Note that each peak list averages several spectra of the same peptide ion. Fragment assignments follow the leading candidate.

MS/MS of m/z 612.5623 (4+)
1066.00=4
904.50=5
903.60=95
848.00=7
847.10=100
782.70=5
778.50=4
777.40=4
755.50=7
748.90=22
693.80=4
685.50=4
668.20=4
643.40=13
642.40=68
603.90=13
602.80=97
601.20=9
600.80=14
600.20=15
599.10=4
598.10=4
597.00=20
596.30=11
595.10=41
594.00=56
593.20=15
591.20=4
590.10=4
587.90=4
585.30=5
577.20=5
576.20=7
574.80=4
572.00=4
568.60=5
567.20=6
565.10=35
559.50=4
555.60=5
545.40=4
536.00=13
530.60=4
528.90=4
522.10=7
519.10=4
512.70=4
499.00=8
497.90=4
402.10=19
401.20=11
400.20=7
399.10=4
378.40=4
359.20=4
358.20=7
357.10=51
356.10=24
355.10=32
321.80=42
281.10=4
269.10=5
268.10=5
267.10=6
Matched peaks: {"y5": 545.40, "y6": 642.40, "y6^2": 321.80, "y7": 755.50, "b3": 357.10, "b5": 600.20, "b13^2": 847.10, "b13^3": 565.10, "b14^2": 903.60, "b14^3": 602.80, "b17^2": 1066.00, "b18^3": 748.90, "b9^2 or y9^2": 536.00, "b10-17^2 or b10-18^2": 600.80, "b3+i": 358.20, "y6+i": 643.40}
Candidate: LQDDKKDNLFC[Carbamidomethyl]WEIPVEIKG (99%)
Modifications: carbamidomethylation on C11; Share of listed intensity explained: 58%; Bonds covered: 7 of 19; Stretches of unproven order: L1-D3, D4-K5, K6-E13, V16-E17, K19-G20

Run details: The analysed material came from Rattus norvegicus. Fragmentation | CID. Fragment masses are of low resolution, good to about 0.5 m/z.